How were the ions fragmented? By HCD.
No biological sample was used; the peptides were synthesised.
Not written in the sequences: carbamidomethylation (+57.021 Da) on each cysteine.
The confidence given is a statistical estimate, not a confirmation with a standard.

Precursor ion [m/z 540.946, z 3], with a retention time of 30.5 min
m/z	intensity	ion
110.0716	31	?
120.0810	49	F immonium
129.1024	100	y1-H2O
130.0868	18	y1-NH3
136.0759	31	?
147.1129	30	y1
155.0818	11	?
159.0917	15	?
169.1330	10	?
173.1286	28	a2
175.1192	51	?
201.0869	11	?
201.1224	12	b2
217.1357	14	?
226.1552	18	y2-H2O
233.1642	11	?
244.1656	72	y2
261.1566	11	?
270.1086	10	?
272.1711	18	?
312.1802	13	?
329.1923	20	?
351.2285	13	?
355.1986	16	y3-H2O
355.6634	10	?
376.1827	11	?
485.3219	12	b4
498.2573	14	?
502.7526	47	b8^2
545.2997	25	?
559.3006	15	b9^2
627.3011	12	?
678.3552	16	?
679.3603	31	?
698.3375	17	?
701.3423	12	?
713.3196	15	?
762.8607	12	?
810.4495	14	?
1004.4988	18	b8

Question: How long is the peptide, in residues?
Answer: Its length is 13 residues.

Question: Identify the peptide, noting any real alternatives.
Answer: SLRKPFCDIMEPK
Match confidence: almost certain